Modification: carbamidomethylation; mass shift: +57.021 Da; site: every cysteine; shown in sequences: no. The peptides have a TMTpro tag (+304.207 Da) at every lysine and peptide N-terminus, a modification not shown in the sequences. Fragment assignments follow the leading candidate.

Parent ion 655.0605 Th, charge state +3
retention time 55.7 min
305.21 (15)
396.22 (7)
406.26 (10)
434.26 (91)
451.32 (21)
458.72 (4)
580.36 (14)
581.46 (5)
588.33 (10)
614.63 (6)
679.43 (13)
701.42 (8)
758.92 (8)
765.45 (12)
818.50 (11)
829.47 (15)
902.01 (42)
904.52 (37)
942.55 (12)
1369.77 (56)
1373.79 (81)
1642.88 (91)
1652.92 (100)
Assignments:
434.26	b1
451.32	y1
829.47	b5
305.21	whole tag
580.36	y2
679.43	y3
765.45	y10(2+)
942.55	b6
818.50	y4-NH3
406.26	a1
588.33	b3
701.42	b4
396.22	internal PGLQ
Sequence: EPGLQIWRVEK
Match confidence: 0.99
Mods: only the fixed ones
Chemical formula: C78[13C]14H149N19[15N]4O23
Monoisotopic mass: 1962.1548 Da
Bonds covered: 8 of 10
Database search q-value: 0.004

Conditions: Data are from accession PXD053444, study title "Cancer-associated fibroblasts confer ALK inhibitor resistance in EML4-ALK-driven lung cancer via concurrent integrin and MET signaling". Organism(s): Homo sapiens. Enzymatic digestion was performed using trypsin. Acquisition instrument: Q Exactive.